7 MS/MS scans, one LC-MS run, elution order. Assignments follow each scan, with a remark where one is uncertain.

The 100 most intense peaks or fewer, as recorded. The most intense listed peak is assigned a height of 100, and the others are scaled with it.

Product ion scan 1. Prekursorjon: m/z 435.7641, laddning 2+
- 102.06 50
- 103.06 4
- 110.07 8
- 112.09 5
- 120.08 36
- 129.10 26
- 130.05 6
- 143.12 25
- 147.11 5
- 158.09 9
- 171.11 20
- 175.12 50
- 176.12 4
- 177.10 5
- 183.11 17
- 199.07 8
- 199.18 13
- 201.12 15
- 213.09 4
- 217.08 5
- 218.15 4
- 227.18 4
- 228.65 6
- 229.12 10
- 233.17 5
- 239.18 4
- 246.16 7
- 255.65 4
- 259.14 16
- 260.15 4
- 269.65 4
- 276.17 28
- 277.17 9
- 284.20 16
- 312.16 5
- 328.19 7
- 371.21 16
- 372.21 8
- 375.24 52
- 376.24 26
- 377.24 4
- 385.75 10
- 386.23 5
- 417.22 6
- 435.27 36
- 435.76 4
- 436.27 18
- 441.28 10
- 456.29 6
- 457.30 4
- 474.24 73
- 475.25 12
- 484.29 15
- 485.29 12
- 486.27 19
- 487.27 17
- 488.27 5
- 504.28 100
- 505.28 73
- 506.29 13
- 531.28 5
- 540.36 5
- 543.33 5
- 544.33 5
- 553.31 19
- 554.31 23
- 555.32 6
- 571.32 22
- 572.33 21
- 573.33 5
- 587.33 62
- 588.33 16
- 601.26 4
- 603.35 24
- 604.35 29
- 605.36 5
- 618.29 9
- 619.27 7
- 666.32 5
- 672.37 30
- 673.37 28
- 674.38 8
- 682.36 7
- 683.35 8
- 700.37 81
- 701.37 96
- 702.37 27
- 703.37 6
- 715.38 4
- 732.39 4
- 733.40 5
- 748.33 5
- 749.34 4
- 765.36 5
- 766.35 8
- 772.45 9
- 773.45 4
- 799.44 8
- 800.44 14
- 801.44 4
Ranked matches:
  GIIIGQGGR (90%)
Peak identities: Imm-R-NH3 at 112.09, a2 at 143.12, y1-NH3 at 158.09, b2 at 171.11, y1 at 175.12, y1 M+1 at 176.12, b3 at 284.20, y4 at 417.22, prec++ at 435.76, y5 at 474.24, y5 M+1 at 475.25, y6 at 587.33, y6 M+1 at 588.33
Likely interfering peptide: VRDLSEVEVTR, charge 3, m/z 434.91; its peaks: y2 at 276.17, b3 at 371.21, y3 at 375.24, b4 at 484.29, y4 at 504.28, b5 at 571.32, y5 at 603.35, b6 at 700.37, y6 at 732.39, b7 at 799.44

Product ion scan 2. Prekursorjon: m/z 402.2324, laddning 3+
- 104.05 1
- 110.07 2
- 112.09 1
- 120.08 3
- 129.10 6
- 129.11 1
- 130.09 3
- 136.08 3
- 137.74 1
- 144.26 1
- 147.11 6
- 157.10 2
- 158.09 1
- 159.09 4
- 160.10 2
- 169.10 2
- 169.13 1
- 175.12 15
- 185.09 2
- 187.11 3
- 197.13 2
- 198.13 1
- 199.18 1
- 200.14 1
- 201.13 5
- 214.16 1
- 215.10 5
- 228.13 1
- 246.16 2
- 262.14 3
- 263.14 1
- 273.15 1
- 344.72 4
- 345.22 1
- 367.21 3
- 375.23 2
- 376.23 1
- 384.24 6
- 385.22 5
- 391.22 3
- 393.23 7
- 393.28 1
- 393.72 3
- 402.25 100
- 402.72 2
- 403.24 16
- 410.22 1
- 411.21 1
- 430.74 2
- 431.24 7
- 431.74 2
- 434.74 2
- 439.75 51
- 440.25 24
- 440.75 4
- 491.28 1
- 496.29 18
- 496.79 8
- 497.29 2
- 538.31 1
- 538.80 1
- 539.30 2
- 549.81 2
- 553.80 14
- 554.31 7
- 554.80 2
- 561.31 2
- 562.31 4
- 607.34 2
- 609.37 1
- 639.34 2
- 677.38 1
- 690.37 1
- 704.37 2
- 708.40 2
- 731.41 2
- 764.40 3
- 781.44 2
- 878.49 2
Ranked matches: no confident match

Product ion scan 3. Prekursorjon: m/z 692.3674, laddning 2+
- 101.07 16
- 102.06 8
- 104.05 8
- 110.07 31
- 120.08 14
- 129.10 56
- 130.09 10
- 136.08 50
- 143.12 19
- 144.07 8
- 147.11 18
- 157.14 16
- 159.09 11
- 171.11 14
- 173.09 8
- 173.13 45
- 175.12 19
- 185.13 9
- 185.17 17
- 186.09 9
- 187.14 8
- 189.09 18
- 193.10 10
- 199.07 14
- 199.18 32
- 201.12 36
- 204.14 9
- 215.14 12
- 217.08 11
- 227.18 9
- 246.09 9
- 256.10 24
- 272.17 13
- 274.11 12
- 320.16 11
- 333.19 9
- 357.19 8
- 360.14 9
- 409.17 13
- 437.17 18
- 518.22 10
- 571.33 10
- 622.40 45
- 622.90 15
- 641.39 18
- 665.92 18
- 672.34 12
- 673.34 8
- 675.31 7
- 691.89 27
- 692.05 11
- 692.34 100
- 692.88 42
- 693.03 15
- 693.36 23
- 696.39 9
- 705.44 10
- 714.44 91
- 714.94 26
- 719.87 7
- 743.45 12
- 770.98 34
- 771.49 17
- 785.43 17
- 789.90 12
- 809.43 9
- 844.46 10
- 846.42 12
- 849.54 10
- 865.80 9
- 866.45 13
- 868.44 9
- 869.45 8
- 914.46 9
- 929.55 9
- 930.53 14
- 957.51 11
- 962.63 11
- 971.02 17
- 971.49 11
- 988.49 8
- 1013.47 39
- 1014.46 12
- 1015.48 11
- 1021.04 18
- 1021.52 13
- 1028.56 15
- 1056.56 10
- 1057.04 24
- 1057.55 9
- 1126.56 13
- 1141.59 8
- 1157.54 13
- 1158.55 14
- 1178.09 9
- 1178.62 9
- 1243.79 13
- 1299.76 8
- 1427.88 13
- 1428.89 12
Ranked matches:
  IIENELYSFGAK (70%)
  anything else (30%)
Peak identities: Imm-E at 102.06, Imm-F at 120.08, y1-H2O at 129.10, y1-NH3 at 130.09, Imm-Y at 136.08, y1 at 147.11, a2 at 199.18, y2-NH3 at 201.12, b2 at 227.18, y6 at 672.34, y6 M+1 at 673.34, y7 at 785.43, y8 at 914.46, y10 at 1157.54, y10 M+1 at 1158.55
Likely interfering peptide: DTGYVLPSPALLHQPIKVK, charge 3, m/z 692.74; its peaks: b2 at 217.08, b3 at 274.11, b4 at 437.17, y7 at 849.54, y11 at 1243.79, y13 at 1427.88

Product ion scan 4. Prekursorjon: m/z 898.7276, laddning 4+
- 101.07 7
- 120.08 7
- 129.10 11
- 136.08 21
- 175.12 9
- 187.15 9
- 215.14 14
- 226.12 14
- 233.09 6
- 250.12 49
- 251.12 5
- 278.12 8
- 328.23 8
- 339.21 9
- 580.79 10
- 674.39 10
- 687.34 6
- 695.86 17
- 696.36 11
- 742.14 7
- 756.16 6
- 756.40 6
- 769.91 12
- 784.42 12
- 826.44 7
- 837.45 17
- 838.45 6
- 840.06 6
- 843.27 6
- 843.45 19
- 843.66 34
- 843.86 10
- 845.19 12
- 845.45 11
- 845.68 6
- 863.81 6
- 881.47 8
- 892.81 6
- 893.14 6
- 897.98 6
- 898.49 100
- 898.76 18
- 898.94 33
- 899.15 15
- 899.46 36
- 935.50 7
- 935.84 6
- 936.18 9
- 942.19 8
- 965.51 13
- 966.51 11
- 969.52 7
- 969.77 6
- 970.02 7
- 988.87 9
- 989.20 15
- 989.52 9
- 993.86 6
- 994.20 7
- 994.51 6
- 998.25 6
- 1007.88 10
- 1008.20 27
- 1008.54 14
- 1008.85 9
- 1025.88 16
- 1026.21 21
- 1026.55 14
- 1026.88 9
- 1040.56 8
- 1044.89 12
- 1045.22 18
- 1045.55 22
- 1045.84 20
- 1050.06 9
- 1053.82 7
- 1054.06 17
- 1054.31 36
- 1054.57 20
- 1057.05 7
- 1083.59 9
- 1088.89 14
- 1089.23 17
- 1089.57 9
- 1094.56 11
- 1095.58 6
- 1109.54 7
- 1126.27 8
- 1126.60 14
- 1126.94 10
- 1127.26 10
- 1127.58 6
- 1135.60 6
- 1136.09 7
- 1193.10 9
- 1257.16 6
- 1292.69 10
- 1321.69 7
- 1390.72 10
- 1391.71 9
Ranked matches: no peptide assigned

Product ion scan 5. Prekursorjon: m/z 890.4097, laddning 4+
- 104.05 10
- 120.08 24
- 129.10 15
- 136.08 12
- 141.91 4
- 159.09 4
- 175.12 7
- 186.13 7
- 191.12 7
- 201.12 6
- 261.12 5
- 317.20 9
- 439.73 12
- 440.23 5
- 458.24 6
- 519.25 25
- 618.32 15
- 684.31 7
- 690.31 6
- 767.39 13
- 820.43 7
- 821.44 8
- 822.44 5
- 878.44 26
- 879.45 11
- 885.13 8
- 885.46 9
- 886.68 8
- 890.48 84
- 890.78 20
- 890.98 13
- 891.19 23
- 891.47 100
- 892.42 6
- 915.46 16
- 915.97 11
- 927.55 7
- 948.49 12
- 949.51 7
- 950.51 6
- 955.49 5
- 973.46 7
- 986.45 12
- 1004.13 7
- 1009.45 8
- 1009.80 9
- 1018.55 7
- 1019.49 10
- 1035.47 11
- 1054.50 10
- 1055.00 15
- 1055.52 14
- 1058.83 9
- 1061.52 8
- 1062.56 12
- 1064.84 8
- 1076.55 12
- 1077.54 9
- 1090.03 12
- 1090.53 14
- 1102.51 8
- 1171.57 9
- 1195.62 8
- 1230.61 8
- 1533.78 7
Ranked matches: unidentified

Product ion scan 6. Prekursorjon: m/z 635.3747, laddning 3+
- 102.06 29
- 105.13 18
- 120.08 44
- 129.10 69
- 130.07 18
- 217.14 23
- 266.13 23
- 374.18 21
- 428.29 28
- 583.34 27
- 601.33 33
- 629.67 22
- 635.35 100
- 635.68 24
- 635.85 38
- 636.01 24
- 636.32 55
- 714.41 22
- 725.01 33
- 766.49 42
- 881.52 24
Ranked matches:
  LMELPIDVLNPLQPLAK (60%)
  anything else (40%)
Peak identities: Imm-E at 102.06, y1-H2O at 129.10, a2 at 217.14, b3 at 374.18, y4 at 428.29, y7 at 766.49

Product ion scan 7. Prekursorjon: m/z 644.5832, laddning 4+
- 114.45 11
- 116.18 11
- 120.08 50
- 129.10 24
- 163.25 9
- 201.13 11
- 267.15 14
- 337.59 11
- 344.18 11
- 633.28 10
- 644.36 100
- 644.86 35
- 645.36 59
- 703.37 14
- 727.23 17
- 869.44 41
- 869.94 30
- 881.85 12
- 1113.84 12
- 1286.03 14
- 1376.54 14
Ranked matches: no confident match

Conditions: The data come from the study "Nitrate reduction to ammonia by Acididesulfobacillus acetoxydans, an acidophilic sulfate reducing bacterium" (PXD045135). The sample derives from Acididesulfobacillus acetoxydans. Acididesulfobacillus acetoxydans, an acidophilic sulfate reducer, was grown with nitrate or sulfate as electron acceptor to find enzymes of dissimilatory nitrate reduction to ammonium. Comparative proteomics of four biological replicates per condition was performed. Experimental condition: strain: DSM 29876; material: cells; medium: anoxic basal medium with glycerol and yeast extract; time: mid-exponential phase; treatment: nitrate as electron acceptor (20 mM nitrate). Digestion of the proteins employed trypsin. The instrument was Orbitrap Exploris 480, and the fragmentation method was HCD.